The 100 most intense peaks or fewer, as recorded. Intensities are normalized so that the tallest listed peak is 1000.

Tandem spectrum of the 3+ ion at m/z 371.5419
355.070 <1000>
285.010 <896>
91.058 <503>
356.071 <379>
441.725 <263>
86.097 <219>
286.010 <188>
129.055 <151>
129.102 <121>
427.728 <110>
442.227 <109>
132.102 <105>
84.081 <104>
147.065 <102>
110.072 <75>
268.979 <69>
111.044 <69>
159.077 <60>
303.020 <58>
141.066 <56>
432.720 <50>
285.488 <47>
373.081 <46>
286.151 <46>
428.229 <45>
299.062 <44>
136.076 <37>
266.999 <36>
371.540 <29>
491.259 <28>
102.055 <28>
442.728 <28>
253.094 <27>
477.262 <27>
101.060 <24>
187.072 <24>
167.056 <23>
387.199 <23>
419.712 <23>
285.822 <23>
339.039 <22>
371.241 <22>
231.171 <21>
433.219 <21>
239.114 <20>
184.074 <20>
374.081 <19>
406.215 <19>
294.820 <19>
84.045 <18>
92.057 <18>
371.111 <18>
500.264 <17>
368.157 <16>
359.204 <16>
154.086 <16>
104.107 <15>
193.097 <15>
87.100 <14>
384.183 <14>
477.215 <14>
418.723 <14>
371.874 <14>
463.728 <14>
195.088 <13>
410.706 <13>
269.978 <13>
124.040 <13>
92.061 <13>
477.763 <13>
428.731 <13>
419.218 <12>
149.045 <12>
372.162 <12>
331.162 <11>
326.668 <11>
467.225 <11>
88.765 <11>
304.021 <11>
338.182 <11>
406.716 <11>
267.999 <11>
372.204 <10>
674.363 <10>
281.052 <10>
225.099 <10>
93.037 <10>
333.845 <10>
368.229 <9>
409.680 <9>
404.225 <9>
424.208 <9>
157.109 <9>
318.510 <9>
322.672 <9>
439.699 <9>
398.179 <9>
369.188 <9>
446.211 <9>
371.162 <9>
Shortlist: {"RETKETHVL": "probable"}
Modifications: none | Precursor error: +4.8 ppm | Share of listed intensity explained: 20% | Cleavages seen: 6 of 8 | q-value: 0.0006 | Organism: Homo sapiens | Precursor neutral mass: 1111.604 Da
Peak identities:
132.102: y1
231.171: y2
368.229: y3
286.151: b2
387.199: b3
322.672: b5^2
441.725: b7^2
491.259: b8^2
369.188: b3-H2O
432.720: b7-H2O^2
359.204: a3
371.540: precursor^3
84.045: immonium E-H2O
84.081: immonium K-NH3
86.097: immonium L/I
102.055: immonium E
110.072: immonium H
87.100: immonium L/I 13C
371.874: precursor^3 13C
433.219: b7-H2O^2 13C
442.227: b7^2 13C
442.728: b7^2 13C2

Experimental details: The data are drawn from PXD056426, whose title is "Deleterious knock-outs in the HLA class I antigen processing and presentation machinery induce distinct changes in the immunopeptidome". Species of origin: Homo sapiens. Sample details: strain: HAP1; material: cultured cells; extract: HLA class I immunopeptides (W6/32 immunoprecipitation). Undigested sample; no protease applied. Which instrument and fragmentation? Q Exactive HF and HCD.